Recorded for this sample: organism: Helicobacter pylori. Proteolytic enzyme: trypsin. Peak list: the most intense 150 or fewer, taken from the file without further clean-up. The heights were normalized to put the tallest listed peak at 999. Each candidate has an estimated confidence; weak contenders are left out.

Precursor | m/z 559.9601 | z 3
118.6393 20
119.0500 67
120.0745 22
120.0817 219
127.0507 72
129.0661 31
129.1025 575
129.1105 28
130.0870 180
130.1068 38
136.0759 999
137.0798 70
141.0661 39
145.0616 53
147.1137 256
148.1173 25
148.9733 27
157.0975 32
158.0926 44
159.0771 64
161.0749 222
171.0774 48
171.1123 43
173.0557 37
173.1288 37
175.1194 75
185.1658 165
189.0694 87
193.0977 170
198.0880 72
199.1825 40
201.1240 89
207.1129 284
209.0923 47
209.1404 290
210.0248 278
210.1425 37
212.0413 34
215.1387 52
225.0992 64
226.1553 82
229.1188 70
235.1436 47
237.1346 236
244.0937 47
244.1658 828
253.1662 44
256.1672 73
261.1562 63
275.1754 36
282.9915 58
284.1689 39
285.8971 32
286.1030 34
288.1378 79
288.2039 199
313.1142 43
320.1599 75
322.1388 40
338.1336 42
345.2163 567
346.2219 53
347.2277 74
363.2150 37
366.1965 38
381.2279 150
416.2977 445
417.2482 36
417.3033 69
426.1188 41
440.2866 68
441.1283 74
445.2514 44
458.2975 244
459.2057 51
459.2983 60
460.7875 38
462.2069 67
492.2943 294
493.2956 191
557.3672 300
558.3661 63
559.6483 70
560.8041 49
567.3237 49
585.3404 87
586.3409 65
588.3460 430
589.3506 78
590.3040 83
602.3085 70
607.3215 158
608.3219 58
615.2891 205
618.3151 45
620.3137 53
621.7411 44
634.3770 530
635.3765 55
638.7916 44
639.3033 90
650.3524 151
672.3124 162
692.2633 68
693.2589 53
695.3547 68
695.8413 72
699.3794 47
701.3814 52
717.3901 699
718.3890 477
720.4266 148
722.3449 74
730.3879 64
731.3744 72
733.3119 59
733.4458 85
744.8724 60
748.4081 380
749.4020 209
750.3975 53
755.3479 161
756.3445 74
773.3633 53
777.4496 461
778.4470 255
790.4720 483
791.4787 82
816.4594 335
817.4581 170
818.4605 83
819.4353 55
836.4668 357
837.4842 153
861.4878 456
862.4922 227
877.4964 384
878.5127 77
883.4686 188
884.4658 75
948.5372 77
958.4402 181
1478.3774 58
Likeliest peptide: AYSHGVGTQGYVITPK
Reliability: 99%
Other contenders: none in contention
Mods: none; Formula: C76H116N20O23; Mass error: +3.7 ppm; Intensity explained: 33%; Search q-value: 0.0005; Measured neutral mass: 1676.858 Da
Marked peaks:
147.1137 y1
244.1658 y2
345.2163 y3
458.2975 y4
557.3672 y5
720.4266 y6
777.4496 y7
322.1388 b3
459.2057 b4
615.2891 b6
672.3124 b7
773.3633 b8
958.4402 b10
129.1025 y1-H2O
130.0870 y1-NH3
226.1553 y2-H2O
440.2866 y4-H2O
755.3479 b8-H2O
207.1129 a2
320.1599 int GYV
136.0759 Y immonium
130.1068 y1-H2O iso1
137.0798 Y immonium iso1
148.1173 y1 iso1
346.2219 y3 iso1
459.2983 y4 iso1
558.3661 y5 iso1
756.3445 b8-H2O iso1
778.4470 y7 iso1
Likely co-fragmented peptide: KIQQSYLVEGDLRK, 3+, precursor 559.65. Ions: y3 416.2977, b5 585.3404, y5 588.3460, y6 717.3901, y7 816.4594, b7 861.4878